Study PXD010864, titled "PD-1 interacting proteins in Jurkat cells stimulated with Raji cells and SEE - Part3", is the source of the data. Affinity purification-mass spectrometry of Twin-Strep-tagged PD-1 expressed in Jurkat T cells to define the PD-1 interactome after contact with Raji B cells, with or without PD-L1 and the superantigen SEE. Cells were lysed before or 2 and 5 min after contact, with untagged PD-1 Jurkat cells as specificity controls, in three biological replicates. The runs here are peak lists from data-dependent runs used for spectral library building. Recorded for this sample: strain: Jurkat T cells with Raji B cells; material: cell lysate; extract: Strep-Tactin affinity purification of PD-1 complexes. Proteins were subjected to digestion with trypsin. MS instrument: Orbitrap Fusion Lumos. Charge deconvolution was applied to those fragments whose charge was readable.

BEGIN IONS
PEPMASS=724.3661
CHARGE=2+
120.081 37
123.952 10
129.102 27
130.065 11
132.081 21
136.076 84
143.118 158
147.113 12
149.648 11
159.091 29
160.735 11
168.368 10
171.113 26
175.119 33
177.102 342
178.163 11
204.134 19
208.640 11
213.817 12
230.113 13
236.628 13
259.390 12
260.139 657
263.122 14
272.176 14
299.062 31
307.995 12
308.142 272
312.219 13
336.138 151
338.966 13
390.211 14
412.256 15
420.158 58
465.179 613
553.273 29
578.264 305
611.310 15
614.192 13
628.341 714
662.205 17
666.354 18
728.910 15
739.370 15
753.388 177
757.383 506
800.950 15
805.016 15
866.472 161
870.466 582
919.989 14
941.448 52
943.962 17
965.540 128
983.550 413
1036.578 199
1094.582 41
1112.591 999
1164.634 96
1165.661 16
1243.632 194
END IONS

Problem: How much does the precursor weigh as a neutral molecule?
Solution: Result 1446.718 Da; calc: (m/z − 1.00728) × 2.

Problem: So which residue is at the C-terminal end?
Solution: Arginine [R].

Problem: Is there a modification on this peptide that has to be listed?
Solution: Yes, list carbamidomethylation on the N-terminus.

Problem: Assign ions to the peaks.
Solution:
* 175.119 = y1+ +R
* 628.341 = y5+
* 757.383 = y6+ +E
* 870.466 = y7+ +L
* 983.550 = y8+ +L
* 1112.591 = y9+ +E
* 1243.632 = y10+ +M
* 336.138 = b2+ +[+57.0215]-FM
* 465.179 = b3+ +E
* 578.264 = b4+ +L
* 611.310 = y5-NH3+
* 739.370 = y6-H2O+
* 965.540 = y8-H2O+
* 1094.582 = y9-H2O+
* 177.102 = a1+
* 308.142 = a2+
* 120.081 = imm F

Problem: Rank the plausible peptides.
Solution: [+57.0215]-FMELLEPLNER
Confidence: high